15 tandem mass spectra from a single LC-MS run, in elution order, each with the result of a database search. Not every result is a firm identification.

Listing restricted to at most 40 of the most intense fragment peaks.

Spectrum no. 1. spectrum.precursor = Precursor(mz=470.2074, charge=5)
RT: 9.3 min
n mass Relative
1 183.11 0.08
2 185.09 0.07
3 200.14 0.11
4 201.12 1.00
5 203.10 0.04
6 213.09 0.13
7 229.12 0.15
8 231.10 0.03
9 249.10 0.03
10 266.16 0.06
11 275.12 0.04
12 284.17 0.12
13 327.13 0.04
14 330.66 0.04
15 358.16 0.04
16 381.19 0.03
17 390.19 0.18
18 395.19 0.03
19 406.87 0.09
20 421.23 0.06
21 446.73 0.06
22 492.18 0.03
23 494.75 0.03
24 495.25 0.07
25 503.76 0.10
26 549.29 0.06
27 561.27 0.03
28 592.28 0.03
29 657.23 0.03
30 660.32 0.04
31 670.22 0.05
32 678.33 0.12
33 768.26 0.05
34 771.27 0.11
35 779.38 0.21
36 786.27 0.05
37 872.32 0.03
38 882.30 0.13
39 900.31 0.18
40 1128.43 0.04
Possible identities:
- DIETC[Carbamidomethyl]EHENPDNLTEQHHK with an M+1 precursor (secure)
Observed mass: 2346.001 Da (M+1 peak); Order not fixed by the main ion series: D1-I2, T4-N9, H18-K19
Matched peaks:
  185.09 int. PD-CO
  201.12 a2
  203.10 int. ET-CO
  213.09 int. PD
  229.12 b2
  231.10 int. ET
  266.16 y2-H2O
  275.12 int. HH
  284.17 y2
  327.13 int. NPD
  330.66 y5-H2O^2+
  358.16 b3
  381.19 y6-H2O^2+
  390.19 y6^2+
  406.87 y10^3+
  421.23 y3
  446.73 y7^2+
  494.75 y8-H2O^2+
  495.25 y8-NH3^2+
  503.76 y8^2+
  549.29 y4
  561.27 y9^2+
  660.32 y5-H2O
  678.33 y5
  779.38 y6
  1128.43 b9

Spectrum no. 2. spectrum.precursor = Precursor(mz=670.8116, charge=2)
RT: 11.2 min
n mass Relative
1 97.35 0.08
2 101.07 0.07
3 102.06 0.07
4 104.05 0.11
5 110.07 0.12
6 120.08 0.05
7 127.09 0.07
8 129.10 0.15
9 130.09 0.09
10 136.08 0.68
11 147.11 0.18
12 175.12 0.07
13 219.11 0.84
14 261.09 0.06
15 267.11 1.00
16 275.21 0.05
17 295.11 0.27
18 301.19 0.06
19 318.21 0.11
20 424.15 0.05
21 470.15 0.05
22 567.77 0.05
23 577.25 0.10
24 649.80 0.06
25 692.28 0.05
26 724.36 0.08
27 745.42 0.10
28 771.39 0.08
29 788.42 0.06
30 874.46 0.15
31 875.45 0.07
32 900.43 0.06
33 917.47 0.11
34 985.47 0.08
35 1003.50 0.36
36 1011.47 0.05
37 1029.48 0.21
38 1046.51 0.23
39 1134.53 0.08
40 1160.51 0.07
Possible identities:
- YMEENDQLK[Carbamyl]K (probable)
Observed mass: 1339.609 Da; Order not fixed by the main ion series: Y1-M2, N5-L8
Matched peaks:
  101.07 Imm-Q
  102.06 Imm-E
  104.05 Imm-M
  129.10 y1-H2O
  130.09 y1-NH3
  136.08 Imm-Y
  147.11 y1
  261.09 int. ME
  267.11 a2
  295.11 b2
  301.19 y2-NH3
  318.21 y2
  424.15 b3
  771.39 y6-NH3
  788.42 y6
  900.43 y7-NH3
  917.47 y7
  1029.48 y8-NH3
  1046.51 y8
  1160.51 y9-NH3

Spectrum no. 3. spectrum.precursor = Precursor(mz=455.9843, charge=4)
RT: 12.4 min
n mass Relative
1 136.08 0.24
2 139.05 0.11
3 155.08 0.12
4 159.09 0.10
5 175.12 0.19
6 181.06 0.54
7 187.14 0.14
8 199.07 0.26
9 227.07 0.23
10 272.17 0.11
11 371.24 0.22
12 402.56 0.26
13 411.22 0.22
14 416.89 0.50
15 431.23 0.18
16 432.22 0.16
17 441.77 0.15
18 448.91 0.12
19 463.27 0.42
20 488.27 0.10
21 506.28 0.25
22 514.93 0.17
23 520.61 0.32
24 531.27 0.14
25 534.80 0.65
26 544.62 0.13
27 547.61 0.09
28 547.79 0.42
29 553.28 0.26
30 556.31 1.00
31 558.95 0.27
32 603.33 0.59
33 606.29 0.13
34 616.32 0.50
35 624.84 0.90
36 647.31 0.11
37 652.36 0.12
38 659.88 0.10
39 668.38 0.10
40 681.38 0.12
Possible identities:
- EDNTIHWTRPQK[Carbamyl]PR (probable)
Observed mass: 1819.908 Da; Order not fixed by the main ion series: E1-N3, T8-R9, P10-K12
Matched peaks:
  159.09 Imm-W
  175.12 y1
  227.07 b2-H2O
  272.17 y2
  416.89 y9^3+
  463.27 y7^2+
  488.27 y11^3+
  547.79 y8-NH3^2+
  556.31 y8^2+
  616.32 y9-NH3^2+
  624.84 y9^2+
  668.38 y5
  681.38 y10^2+

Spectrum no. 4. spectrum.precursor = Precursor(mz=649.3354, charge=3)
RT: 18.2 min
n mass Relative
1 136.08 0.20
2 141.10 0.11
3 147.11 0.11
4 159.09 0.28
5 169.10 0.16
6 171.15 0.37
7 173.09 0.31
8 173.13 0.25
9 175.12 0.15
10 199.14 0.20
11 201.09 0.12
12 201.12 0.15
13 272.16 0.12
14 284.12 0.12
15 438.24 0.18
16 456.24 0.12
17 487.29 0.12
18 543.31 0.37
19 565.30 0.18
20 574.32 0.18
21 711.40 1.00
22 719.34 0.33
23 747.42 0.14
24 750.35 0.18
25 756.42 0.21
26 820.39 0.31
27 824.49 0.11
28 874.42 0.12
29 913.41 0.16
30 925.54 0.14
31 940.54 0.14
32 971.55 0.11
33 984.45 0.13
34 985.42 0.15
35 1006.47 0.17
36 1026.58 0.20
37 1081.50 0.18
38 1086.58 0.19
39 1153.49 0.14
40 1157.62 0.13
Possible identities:
- VVAEGFDAAN[Deamidated]GINISPDKK (probable)
Observed mass: 1944.984 Da; Order not fixed by the main ion series: A3-G5, F6-A8, G11-I14, P16-K18
Matched peaks:
  147.11 y1
  171.15 a2
  199.14 b2
  438.24 b5-H2O
  456.24 b5
  487.29 y4
  574.32 y5
  874.42 y17^2+
  971.55 y9
  1086.58 y10
  1157.62 y11

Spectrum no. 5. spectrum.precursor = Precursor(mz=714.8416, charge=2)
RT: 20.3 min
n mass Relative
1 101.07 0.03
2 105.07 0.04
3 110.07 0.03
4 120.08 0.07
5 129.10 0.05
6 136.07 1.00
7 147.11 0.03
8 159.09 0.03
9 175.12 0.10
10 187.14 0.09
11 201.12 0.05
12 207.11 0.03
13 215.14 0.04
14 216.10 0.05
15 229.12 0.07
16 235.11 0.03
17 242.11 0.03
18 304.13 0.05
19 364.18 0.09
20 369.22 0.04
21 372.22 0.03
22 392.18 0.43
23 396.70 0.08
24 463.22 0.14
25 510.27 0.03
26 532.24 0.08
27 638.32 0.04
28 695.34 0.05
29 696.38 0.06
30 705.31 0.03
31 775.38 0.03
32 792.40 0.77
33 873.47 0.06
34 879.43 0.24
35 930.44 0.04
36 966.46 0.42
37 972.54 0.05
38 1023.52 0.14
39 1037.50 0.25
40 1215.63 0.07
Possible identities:
- [Formyl]-SLYASSPGGAYATR (probable)
Observed mass: 1427.669 Da; Order not fixed by the main ion series: S1-L2, G9-A10, Y11-T13
Matched peaks:
  136.07 Imm-Y
  175.12 y1
  201.12 a2
  207.11 int. YA-CO
  229.12 b2
  235.11 int. YA
  242.11 int. SPG
  364.18 a3
  392.18 b3
  396.70 y8^2+
  463.22 b4
  510.27 y4
  532.24 b5-H2O
  638.32 y6
  695.34 y7
  775.38 y8-NH3
  792.40 y8
  879.43 y9
  966.46 y10
  1037.50 y11

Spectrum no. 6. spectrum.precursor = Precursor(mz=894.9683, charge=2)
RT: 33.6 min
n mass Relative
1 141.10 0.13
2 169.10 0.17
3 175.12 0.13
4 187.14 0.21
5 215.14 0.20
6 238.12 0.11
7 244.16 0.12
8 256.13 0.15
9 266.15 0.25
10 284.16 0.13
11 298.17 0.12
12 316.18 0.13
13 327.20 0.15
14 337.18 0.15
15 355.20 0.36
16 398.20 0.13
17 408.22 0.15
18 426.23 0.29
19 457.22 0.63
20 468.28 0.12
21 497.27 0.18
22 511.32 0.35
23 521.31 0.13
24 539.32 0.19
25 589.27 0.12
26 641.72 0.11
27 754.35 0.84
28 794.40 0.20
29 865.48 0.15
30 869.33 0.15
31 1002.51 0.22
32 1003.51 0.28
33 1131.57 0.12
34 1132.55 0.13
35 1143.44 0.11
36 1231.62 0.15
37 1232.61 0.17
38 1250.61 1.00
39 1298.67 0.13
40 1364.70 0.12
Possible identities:
- APSVALPTAQVPAEPGHF (probable)
Observed mass: 1787.922 Da; Order not fixed by the main ion series: A1-P2, P7-V11, P12-E14, P15-F18
Matched peaks:
  141.10 a2
  169.10 b2
  238.12 b3-H2O
  256.13 b3
  266.15 int. PSV-H2O
  284.16 int. PSV
  327.20 a4
  337.18 b4-H2O
  355.20 b4
  398.20 int. PTAQ
  408.22 b5-H2O
  426.23 b5
  457.22 y4
  468.28 int. PSVAL
  497.27 int. PTAQV
  511.32 a6
  521.31 b6-H2O
  539.32 b6
  589.27 int. PAEPGH
  754.35 y7
  1232.61 y12-H2O
  1250.61 y12

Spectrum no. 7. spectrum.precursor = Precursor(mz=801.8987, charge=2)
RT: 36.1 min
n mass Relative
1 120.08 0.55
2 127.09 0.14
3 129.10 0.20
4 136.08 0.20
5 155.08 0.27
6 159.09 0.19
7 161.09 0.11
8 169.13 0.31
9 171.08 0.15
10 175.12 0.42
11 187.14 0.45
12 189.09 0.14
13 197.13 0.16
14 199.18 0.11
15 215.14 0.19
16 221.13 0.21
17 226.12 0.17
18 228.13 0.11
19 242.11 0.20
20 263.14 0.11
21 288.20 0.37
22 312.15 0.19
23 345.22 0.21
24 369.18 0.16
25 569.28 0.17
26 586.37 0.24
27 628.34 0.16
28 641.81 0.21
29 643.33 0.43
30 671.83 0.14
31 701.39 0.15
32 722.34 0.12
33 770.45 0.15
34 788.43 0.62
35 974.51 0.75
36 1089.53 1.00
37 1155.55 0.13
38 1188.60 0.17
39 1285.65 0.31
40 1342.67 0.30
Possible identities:
- TSAGPVDWSDQLGLR with an M+1 precursor (secure)
Observed mass: 1601.783 Da (M+1 peak); Order not fixed by the main ion series: T1-S2, Q11-L12
Matched peaks:
  127.09 int. GP-CO
  155.08 int. GP
  159.09 Imm-W
  161.09 a2
  169.13 int. PV-CO
  171.08 b2-H2O
  175.12 y1
  189.09 b2
  197.13 int. PV
  226.12 int. AGP
  242.11 b3-H2O
  288.20 y2
  312.15 int. PVD
  345.22 y3
  369.18 int. GPVD
  586.37 y5
  643.33 y11^2+
  671.83 y12^2+
  701.39 y6
  788.43 y7
  974.51 y8
  1089.53 y9
  1188.60 y10
  1285.65 y11
  1342.67 y12

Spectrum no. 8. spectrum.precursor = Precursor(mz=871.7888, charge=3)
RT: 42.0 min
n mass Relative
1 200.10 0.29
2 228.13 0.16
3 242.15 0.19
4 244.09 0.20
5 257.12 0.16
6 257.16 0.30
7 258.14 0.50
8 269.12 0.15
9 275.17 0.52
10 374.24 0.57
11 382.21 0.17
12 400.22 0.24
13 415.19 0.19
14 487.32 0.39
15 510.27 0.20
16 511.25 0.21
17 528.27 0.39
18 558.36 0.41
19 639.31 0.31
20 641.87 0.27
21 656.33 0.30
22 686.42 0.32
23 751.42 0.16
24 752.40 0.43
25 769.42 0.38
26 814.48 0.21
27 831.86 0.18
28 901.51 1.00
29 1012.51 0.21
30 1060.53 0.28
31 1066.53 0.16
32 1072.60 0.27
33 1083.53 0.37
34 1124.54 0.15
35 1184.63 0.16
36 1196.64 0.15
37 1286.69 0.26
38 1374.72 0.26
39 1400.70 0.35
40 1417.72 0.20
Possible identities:
- QASIQQIQDAIDTEK[Carbamyl]SQQALVQK (probable)
Observed mass: 2612.345 Da; Order not fixed by the main ion series: Q1-A2, S3-I4, Q8-D9, D12-E14, Q22-K23
Matched peaks:
  200.10 b2
  228.13 int. VQ
  242.15 int. IQ
  244.09 int. QD
  257.12 int. QQ
  257.16 y2-H2O
  258.14 y2-NH3
  269.12 b3-H2O
  275.17 y2
  374.24 y3
  382.21 b4-H2O
  400.22 b4
  487.32 y4
  510.27 b5-H2O
  511.25 b5-NH3
  528.27 b5
  558.36 y5
  639.31 b6-NH3
  656.33 b6
  686.42 y6
  751.42 b7-H2O
  752.40 b7-NH3
  769.42 b7
  814.48 y7
  901.51 y8
  1012.51 b9
  1072.60 y9
  1083.53 b10
  1184.63 y10-NH3
  1400.70 y12-NH3
  1417.72 y12

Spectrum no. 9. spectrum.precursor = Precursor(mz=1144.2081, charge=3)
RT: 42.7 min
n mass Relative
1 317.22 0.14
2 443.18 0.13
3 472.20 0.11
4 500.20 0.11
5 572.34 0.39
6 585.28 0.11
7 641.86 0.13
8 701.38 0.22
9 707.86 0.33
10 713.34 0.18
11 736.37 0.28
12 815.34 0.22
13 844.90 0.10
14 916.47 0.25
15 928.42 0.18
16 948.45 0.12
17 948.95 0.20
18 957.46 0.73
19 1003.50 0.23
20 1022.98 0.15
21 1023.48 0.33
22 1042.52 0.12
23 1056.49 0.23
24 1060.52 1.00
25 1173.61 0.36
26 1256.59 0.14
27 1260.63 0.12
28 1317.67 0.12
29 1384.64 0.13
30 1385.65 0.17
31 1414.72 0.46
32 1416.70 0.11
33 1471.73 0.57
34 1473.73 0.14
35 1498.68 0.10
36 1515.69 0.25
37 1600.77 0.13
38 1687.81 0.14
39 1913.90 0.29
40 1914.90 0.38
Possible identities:
- EVDPSTGELQSLQMPESEGPGSLGSSQEGPTGLK with an M+2 precursor (secure)
Observed mass: 3429.602 Da (M+2 peak); Order not fixed by the main ion series: E1-E8, S11-L12, P15-E16, S26-Q27, G29-T31, G32-K34
Matched peaks:
  317.22 y3
  443.18 int. PESE
  472.20 int. PSTGE
  500.20 int. PESEG
  572.34 y6
  585.28 int. PSTGEL
  701.38 y7
  707.86 y15^2+
  736.37 y16^2+
  815.34 b8
  916.47 y9
  928.42 b9
  948.45 y20-H2O^2+
  948.95 y20-NH3^2+
  957.46 y20^2+
  1003.50 y10
  1022.98 y21^2+
  1023.48 y21^2+ isotope
  1042.52 y11-H2O
  1056.49 b10
  1060.52 y11
  1173.61 y12
  1256.59 b12
  1260.63 y13
  1317.67 y14
  1384.64 b13
  1385.65 b13 isotope
  1414.72 y15
  1471.73 y16
  1498.68 b14-NH3
  1515.69 b14
  1600.77 y17
  1687.81 y18
  1913.90 y20
  1914.90 y20 isotope

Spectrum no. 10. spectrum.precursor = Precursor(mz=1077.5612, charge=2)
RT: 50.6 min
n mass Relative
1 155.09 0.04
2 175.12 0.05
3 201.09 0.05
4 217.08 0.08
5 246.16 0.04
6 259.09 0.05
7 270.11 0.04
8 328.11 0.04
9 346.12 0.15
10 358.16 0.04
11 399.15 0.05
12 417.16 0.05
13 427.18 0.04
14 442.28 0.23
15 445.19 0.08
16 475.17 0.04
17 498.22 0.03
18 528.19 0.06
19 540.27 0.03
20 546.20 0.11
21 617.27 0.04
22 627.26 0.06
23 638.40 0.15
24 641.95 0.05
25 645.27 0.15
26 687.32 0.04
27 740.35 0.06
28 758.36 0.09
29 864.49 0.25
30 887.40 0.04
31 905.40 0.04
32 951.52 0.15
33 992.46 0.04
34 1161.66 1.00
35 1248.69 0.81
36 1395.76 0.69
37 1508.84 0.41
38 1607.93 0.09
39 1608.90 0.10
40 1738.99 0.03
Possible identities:
- AESEEVLFSPLSPEPVPVAR with an M+1 precursor (secure)
Observed mass: 2153.108 Da (M+1 peak); Order not fixed by the main ion series: A1-E2, S3-E4, P10-L11, P13-E14, P15-V16, P17-V18
Matched peaks:
  175.12 y1
  201.09 b2
  217.08 int. ES
  246.16 y2
  259.09 int. EE
  270.11 b3-H2O
  328.11 int. ESE-H2O
  346.12 int. ESE
  358.16 int. EEV
  399.15 b4-H2O
  417.16 b4
  442.28 y4
  445.19 int. SEEV
  475.17 int. ESEE
  528.19 b5-H2O
  546.20 b5
  617.27 a6
  627.26 b6-H2O
  638.40 y6
  645.27 b6
  740.35 b7-H2O
  758.36 b7
  864.49 y8
  951.52 y9
  992.46 b9
  1161.66 y11
  1248.69 y12
  1395.76 y13
  1508.84 y14
  1607.93 y15

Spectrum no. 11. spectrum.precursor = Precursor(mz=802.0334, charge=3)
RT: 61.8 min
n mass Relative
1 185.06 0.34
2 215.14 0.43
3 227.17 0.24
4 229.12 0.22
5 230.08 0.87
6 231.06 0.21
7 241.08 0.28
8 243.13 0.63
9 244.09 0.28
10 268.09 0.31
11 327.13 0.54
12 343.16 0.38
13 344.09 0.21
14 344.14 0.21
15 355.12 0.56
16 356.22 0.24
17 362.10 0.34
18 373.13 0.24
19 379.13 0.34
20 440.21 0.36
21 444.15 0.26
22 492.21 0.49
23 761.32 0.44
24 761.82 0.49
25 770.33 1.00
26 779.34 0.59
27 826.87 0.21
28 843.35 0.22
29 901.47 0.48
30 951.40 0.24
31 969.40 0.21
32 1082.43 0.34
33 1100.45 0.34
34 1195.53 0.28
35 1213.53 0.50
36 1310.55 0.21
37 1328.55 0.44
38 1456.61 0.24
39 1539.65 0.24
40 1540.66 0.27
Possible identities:
- EENLSMHQMLDQTLLELNN[Deamidated]M (favoured)
- EENLSMHQMLDQTLLELN[Deamidated]NM (outside chance)
Observed mass: 2403.078 Da
Matched peaks for the leading candidate:
  215.14 int. TL
  227.17 int. LL
  229.12 int. LD
  230.08 int. NN[Deamidated]
  241.08 b2-H2O
  243.13 int. LE
  244.09 int. EN
  343.16 int. LNN[Deamidated]
  355.12 b3-H2O
  356.22 int. LLE
  362.10 y3-NH3
  373.13 b3
  379.13 y3
  492.21 y4
  770.33 b13-H2O^2+
  779.34 b13^2+
  826.87 b14-H2O^2+
  951.40 b8-H2O
  969.40 b8
  1082.43 b9-H2O
  1100.45 b9
  1195.53 b10-H2O
  1213.53 b10
  1310.55 b11-H2O
  1328.55 b11
  1456.61 b12
  1539.65 b13-H2O
  1540.66 b13-NH3

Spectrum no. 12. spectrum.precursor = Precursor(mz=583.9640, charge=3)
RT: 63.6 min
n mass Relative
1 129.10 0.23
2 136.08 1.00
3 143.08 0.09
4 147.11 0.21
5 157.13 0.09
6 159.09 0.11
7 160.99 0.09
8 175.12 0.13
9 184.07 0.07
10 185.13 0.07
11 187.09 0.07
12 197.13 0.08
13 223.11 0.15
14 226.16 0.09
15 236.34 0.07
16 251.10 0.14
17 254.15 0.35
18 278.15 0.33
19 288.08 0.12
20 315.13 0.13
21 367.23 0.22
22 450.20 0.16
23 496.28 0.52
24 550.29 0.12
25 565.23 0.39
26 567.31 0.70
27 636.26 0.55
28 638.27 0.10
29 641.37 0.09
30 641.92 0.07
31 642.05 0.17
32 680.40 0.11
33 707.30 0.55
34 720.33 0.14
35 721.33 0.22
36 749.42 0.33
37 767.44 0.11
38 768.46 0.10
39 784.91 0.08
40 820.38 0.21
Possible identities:
- [Delta:H(2)C(2)]-LNLEAISYLAADGDMK (probable)
Observed mass: 1748.870 Da; Order not fixed by the main ion series: L1-N2, S7-Y8, G13-D14
Matched peaks:
  129.10 y1-H2O
  136.08 Imm-Y
  143.08 int. AA
  147.11 y1
  157.13 int. AI-CO
  185.13 int. AI
  223.11 int. SY-CO
  226.16 a2
  251.10 int. SY
  254.15 b2
  278.15 y2
  288.08 int. DGD
  367.23 b3
  450.20 y4
  496.28 b4
  550.29 b5-NH3
  565.23 y5
  567.31 b5
  636.26 y6
  680.40 b6
  707.30 y7
  749.42 b7-H2O
  820.38 y8

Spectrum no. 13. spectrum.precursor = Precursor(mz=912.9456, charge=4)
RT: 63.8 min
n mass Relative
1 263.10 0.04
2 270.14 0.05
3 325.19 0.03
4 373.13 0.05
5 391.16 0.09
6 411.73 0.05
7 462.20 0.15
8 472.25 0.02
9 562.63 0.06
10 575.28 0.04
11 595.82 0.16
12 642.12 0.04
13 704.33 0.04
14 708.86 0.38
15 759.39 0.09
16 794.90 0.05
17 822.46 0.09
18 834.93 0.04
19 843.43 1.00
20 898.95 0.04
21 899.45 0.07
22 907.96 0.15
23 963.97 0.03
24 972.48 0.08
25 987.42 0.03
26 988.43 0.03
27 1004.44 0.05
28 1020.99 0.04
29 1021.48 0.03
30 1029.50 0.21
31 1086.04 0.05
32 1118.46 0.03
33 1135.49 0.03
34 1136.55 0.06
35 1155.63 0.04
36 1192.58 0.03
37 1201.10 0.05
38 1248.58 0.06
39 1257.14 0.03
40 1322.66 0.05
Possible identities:
- DFQALENWMLQTLNEEPATPEPAAEPPRAPER with an M+1 precursor (secure)
Observed mass: 3647.753 Da (M+1 peak); Order not fixed by the main ion series: D1-F2, N7-W8, P20-E21, P22-E25, P26-R28, A29-R32
Matched peaks:
  263.10 b2
  270.14 int. PAT
  373.13 int. NEE
  391.16 b3
  411.73 y7^2+
  462.20 b4
  472.25 y4
  562.63 y16^3+
  575.28 b5
  595.82 y11^2+
  704.33 b6
  708.86 y13^2+
  759.39 y14^2+
  794.90 y15^2+
  822.46 y7
  834.93 y16-NH3^2+
  843.43 y16^2+
  898.95 y17-H2O^2+
  899.45 y17-NH3^2+
  907.96 y17^2+
  963.97 y18-NH3^2+
  972.48 y18^2+
  987.42 b8-NH3
  1004.44 b8
  1020.99 y19-NH3^2+
  1029.50 y19^2+
  1086.04 y20^2+
  1118.46 b9-NH3
  1135.49 b9
  1136.55 y21^2+
  1248.58 b10
  1257.14 y23^2+
  1322.66 y24^2+

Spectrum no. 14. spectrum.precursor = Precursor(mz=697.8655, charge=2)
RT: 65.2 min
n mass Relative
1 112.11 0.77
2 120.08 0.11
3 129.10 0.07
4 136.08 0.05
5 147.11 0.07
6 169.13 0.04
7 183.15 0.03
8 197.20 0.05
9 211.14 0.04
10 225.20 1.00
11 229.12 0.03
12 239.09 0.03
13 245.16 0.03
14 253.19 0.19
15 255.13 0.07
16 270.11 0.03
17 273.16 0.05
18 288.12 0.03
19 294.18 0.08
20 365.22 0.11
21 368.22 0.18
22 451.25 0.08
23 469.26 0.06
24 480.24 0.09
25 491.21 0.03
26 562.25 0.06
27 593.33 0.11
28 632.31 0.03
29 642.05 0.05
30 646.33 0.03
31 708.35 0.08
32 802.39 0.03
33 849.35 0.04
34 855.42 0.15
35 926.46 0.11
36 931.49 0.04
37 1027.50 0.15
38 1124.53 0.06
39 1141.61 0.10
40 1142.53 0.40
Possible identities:
- [Delta:H(2)C(2)]-LLDTAFDLDAFK (favoured)
Observed mass: 1393.716 Da
Matched peaks:
  112.11 a1
  120.08 Imm-F
  129.10 y1-H2O
  147.11 y1
  225.20 a2
  229.12 int. LD
  253.19 b2
  270.11 int. DTA-H2O
  288.12 int. DTA
  294.18 y2
  365.22 y3
  368.22 b3
  451.25 b4-H2O
  469.26 b4
  480.24 y4
  491.21 int. FDLD
  593.33 y5
  708.35 y6
  802.39 b7
  855.42 y7
  926.46 y8
  1027.50 y9
  1124.53 y10-H2O
  1142.53 y10

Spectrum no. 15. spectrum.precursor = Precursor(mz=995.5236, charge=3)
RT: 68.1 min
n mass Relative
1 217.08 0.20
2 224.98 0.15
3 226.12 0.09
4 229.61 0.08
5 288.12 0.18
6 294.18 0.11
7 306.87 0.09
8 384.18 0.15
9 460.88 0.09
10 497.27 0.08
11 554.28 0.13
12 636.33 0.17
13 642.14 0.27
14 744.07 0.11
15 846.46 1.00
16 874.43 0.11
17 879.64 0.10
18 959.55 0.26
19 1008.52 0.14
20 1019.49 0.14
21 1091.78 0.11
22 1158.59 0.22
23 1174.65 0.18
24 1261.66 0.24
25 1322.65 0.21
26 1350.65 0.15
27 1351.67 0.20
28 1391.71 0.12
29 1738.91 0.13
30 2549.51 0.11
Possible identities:
- SEAVNGNLAYILSFLESNTLPISSSSLR with an M+2 precursor (probable)
Observed mass: 2983.549 Da (M+2 peak); Order not fixed by the main ion series: S1-E2, V4-E16, N18-T19, P21-I22, S23-R28
Matched peaks:
  217.08 b2
  288.12 b3
  636.33 y6
  846.46 y8
  959.55 y9
  1174.65 y11
  1261.66 y12

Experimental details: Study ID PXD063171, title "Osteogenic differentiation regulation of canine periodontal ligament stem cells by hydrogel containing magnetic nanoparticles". Species of origin: Canis lupus lupus. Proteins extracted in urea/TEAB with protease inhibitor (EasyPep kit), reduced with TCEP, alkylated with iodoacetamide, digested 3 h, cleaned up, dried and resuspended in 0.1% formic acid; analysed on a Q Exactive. Conditions of this sample: material: periodontal ligament stem cells. Cleaved with trypsin. Spectra from Q Exactive.